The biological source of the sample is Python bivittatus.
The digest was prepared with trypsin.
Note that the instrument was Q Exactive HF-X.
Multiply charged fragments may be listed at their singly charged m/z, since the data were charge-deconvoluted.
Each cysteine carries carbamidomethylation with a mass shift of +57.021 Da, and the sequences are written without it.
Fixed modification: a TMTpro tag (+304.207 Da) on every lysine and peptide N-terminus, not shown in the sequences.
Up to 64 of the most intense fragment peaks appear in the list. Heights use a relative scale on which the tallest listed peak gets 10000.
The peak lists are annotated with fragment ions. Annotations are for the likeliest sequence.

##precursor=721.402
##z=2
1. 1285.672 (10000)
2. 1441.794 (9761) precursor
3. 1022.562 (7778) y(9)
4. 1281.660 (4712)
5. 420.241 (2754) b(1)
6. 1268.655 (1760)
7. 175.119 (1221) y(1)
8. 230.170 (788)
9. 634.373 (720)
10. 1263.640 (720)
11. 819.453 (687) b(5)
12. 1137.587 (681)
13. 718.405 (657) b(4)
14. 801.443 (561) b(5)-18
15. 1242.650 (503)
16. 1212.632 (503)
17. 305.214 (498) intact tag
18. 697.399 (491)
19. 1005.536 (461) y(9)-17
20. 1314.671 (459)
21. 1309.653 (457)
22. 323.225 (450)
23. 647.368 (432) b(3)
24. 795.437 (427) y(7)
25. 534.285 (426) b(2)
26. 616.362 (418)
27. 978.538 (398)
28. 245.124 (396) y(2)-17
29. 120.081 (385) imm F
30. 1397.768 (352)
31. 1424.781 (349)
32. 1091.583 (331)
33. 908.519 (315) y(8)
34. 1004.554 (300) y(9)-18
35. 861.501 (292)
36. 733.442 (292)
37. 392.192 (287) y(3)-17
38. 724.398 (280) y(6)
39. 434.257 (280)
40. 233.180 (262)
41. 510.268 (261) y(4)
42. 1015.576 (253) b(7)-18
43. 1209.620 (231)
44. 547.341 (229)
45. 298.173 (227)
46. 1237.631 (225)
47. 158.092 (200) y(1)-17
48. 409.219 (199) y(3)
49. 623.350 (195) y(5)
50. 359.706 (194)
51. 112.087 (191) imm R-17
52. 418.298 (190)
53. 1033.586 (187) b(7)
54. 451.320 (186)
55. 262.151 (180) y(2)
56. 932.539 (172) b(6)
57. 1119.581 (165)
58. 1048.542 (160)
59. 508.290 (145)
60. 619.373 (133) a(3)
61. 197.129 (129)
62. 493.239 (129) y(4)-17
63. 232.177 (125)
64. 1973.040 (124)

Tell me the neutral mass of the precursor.
A neutral mass of 1440.789 Da follows from (m/z − 1.00728) × 2.

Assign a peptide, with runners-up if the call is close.
N[Deamidated]NIATLTFSR
Match probability: 0.99

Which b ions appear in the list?
b1, b2, b3, b4, b5, b6 and b7.

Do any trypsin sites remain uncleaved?
Zero missed sites.

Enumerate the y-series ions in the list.
y1, y2, y3, y4, y5, y6, y7, y8 and y9.